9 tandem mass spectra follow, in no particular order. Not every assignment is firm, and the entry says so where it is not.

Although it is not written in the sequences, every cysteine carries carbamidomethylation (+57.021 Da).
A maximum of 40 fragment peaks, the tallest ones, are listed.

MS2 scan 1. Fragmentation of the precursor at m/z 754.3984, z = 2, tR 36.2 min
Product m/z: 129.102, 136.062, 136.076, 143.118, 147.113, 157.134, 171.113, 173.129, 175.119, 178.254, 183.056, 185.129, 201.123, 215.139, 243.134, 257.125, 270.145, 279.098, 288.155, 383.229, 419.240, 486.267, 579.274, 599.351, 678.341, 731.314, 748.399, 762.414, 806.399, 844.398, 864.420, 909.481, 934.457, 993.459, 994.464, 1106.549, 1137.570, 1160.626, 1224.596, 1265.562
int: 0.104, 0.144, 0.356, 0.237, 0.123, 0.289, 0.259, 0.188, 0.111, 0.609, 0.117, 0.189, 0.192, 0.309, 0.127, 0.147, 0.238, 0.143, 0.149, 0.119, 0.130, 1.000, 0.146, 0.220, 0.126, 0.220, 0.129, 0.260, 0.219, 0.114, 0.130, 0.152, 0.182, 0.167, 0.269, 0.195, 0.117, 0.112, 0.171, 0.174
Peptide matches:
#1 AVLSNNFYLPNQK 99%
Mass error: -0.6 ppm
Peak identities: y1 147.11, y4 486.27, y5 599.35, y6 762.41, y7 909.48, y9 1137.57, y10 1224.60, b2 171.11, y1-H2O 129.10, a2 143.12, immonium Y 136.08

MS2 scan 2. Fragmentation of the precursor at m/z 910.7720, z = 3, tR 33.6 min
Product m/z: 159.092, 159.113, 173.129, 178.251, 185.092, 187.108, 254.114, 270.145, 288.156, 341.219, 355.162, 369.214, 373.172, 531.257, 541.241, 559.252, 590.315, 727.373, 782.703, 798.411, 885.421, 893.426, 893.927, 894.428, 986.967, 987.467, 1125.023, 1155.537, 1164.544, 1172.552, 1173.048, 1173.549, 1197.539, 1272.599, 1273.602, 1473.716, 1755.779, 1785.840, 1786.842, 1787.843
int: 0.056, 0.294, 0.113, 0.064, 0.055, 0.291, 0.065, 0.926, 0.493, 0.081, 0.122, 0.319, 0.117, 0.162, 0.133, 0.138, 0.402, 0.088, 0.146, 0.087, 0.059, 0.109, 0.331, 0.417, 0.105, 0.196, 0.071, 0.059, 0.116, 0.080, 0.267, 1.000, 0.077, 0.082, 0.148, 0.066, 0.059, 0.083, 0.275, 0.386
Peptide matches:
#1 PSTTSSGKYEDSDGCYLQKTRPPR 30%
#2 RNEDKEAVSMLVN[Deamidated]CPAYYSVSAPK as its M+1 isotope 5%
Peak identities, taking the likeliest candidate: y20 2+ 1172.55, y22 2+ 1273.60, b2 185.09, y12-NH3 1473.72

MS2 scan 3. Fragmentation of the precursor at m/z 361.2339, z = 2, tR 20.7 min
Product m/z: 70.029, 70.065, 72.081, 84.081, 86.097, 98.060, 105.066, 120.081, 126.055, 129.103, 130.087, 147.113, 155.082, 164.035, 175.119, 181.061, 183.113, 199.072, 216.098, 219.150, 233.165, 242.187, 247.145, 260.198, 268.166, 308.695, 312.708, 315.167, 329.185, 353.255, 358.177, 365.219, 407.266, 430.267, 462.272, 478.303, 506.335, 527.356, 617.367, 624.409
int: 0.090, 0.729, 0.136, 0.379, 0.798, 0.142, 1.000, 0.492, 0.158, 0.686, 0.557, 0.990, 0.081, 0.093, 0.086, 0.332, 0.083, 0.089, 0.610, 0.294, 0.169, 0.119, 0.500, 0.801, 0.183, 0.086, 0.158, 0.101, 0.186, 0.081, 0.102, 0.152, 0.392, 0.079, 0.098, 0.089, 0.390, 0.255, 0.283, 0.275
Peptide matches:
#1 PPPGLIK 95%
Mass error: -0.2 ppm
Peak identities: y1 147.11, y2 260.20, y5 527.36, y6 624.41, y6 2+ 312.71, b5 462.27, y1-H2O 129.10, y1-NH3 130.09, y2-H2O 242.19, int PGL 268.17, int PPGL 365.22, int PPGLI 478.30, immonium P 70.07, immonium K-NH3 84.08, immonium L/I 86.10

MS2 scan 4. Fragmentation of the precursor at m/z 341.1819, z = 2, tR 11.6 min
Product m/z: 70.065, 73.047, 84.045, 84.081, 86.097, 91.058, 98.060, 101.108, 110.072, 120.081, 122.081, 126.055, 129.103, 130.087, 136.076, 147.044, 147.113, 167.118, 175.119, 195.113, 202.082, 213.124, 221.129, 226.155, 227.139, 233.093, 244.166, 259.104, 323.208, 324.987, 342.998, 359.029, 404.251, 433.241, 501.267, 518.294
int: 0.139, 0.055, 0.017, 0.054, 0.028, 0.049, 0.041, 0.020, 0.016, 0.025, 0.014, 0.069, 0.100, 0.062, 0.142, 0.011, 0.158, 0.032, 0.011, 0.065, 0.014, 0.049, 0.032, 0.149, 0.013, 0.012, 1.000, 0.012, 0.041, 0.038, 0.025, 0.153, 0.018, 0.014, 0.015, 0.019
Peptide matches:
#1 TFGAGTK 35%
Peak identities: y1 147.11, y5 433.24, y1-H2O 129.10, y1-NH3 130.09, a2 221.13, immonium K-NH3 84.08, immonium K 101.11, immonium F 120.08

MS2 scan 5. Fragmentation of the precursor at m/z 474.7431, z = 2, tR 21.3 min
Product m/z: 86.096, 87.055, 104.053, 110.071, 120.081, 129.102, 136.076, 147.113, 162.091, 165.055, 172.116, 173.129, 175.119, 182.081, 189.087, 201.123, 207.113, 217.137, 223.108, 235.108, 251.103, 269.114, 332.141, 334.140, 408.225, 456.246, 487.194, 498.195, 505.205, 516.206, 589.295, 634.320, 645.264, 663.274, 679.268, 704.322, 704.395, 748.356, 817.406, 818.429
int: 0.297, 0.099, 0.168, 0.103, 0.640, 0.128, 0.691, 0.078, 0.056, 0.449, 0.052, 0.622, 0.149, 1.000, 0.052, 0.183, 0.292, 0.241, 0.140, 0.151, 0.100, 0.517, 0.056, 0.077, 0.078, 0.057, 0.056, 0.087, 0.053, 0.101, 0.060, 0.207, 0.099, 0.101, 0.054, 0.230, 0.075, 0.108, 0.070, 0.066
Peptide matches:
#1 SLNPEFNK 60%
Peak identities: y1 147.11, y3 408.23, y5 634.32, y6 748.36, b2 201.12, y1-H2O 129.10, a2 173.13, immonium L/I 86.10, immonium N 87.06, immonium F 120.08

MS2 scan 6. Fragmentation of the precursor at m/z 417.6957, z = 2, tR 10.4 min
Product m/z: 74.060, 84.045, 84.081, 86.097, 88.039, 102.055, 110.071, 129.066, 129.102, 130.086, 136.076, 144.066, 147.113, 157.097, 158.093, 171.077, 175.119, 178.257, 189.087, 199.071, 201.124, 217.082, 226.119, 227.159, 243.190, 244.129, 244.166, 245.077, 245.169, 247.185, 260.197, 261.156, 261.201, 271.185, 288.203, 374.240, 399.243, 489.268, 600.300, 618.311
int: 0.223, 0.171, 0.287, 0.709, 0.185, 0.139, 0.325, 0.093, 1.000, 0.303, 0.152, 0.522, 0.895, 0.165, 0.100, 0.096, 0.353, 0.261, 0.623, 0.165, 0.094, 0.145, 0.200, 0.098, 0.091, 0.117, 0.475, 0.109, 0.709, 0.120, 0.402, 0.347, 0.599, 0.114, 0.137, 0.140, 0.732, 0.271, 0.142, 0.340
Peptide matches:
#1 DTEDINK 99%
Mass error: +0.2 ppm
Peak identities: y1 147.11, y2 261.16, y3 374.24, y4 489.27, y5 618.31, b2 217.08, y1-H2O 129.10, y1-NH3 130.09, y2-NH3 244.13, y5-H2O 600.30, b2-H2O 199.07, a1 88.04, a2 189.09, immonium T 74.06, immonium E-H2O 84.05, immonium K-NH3 84.08, immonium L/I 86.10, immonium E 102.06

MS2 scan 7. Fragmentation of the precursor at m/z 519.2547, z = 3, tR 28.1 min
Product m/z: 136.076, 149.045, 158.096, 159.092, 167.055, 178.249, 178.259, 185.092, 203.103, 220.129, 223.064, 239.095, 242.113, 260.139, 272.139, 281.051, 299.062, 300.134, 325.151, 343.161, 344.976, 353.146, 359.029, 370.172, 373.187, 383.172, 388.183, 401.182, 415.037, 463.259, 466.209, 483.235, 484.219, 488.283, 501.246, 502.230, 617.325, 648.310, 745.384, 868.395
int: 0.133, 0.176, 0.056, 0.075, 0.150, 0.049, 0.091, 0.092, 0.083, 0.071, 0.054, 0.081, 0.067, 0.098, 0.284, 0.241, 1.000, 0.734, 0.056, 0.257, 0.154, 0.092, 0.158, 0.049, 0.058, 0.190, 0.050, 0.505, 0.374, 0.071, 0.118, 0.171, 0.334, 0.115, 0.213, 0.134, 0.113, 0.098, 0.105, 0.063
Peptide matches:
#1 KWN[Deamidated]TTLYEGTWR 20%
#2 TGFNLGSDGRSCKR as its M+1 isotope 20%
Peak identities, taking the likeliest candidate: y4 2+ 260.14, y5 648.31, b2 2+ 158.10, b6 745.38, immonium Y 136.08, immonium W 159.09

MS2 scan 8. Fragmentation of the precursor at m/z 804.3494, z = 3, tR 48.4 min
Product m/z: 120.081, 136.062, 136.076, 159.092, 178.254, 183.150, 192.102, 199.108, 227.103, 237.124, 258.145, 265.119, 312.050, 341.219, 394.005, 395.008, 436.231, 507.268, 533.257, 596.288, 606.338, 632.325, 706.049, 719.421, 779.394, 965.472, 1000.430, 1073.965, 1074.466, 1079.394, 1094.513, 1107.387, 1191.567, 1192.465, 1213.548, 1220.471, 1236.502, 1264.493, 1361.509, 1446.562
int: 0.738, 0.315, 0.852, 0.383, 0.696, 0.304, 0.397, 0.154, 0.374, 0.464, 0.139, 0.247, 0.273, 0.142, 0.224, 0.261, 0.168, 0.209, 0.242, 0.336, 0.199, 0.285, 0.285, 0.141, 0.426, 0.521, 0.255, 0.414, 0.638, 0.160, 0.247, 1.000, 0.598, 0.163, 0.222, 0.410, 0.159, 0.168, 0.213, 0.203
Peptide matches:
#1 YTFNEDEGELPEWFVQEEK with a sodium ion in place of a proton (+21.982 Da); the site is not settled 90%
Peak identities: y4 533.26, y5 632.33, y6 779.39, y7 965.47, y8 1094.51, y9 1191.57, y9 2+ 596.29, y16 2+ 1000.43, y17 2+ 1073.97, b2 265.12, b9 1107.39, b10 1220.47, b12 1446.56, y2-H2O 258.15, a2 237.12, a9 1079.39, int PE-CO 199.11, int PE 227.10, immonium F 120.08, immonium Y 136.08, immonium W 159.09, y17 2+ isotope 1074.47

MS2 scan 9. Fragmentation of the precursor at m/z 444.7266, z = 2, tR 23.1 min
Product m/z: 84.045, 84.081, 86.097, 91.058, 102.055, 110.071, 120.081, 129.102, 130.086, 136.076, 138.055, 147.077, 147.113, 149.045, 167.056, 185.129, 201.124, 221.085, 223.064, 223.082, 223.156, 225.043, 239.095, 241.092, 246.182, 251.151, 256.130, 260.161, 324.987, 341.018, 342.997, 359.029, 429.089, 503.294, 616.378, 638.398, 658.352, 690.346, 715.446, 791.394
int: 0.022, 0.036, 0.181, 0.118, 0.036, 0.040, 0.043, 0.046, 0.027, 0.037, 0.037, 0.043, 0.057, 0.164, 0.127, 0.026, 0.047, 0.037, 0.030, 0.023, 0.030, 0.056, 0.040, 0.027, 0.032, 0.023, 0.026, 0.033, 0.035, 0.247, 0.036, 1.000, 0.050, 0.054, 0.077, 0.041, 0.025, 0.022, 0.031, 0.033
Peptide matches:
#1 PTWEEVK 70%
Peak identities: y1 147.11, y2 246.18, y5 690.35, y6 791.39, y1-H2O 129.10, y1-NH3 130.09, immonium E-H2O 84.05, immonium K-NH3 84.08, immonium E 102.06

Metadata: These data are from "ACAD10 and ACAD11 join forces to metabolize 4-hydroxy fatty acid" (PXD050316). The origin of the sample is Homo sapiens. Protein digestion was performed with trypsin. Instrument used: Orbitrap Fusion Lumos. Fragmentation used: HCD.